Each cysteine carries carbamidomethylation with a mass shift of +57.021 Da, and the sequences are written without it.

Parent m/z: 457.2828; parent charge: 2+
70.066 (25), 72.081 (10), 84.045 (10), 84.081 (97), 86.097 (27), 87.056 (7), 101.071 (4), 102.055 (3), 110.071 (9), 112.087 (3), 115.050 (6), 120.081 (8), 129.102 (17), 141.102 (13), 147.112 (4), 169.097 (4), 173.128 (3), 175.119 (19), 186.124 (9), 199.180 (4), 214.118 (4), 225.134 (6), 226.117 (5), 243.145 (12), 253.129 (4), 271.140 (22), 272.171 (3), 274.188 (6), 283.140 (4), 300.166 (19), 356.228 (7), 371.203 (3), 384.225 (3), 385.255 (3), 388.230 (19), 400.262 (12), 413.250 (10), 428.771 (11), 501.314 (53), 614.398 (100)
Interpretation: GK[GG]ILNVR (99%)
Formula: C39H72N14O11; Monoisotopic mass: 912.5505 Da; Precursor mass error: +0.6 ppm; Matched intensity: 54%; Cleavages seen: 6 of 6; Observed mass: 912.551 Da; Order not shown by the fragments: none
Ion assignments:
70.066 25 unknown
72.081 10 immonium V
84.045 10 unknown
84.081 97 unknown
86.097 27 immonium L/I
87.056 7 immonium N
101.071 4 unknown
102.055 3 unknown
110.071 9 unknown
112.087 3 immonium R-NH3
115.050 6 unknown
120.081 8 unknown
129.102 17 unknown
141.102 13 unknown
147.112 4 unknown
169.097 4 unknown
173.128 3 unknown
175.119 19 y1
186.124 9 internal NV-CO
199.180 4 unknown
214.118 4 internal NV
225.134 6 unknown
226.117 5 unknown
243.145 12 unknown
253.129 4 unknown
271.140 22 unknown
272.171 3 a2
274.188 6 y2
283.140 4 b2-NH3
300.166 19 b2
356.228 7 internal K[GG]I
371.203 3 y3-NH3
384.225 3 unknown
385.255 3 a3
388.230 19 y3
400.262 12 unknown
413.250 10 b3
428.771 11 y6^2
501.314 53 y4
614.398 100 y5

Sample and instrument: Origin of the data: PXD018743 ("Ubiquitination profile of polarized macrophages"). This one is from Mus musculus. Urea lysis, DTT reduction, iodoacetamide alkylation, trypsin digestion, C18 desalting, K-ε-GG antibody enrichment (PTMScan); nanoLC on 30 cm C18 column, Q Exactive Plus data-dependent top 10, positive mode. Sample details: material: macrophages; treatment: lipopolysaccharide; extract: K-ε-GG ubiquitin remnant peptide enrichment. Protein digestion was performed with trypsin. The data were collected using HCD fragmentation.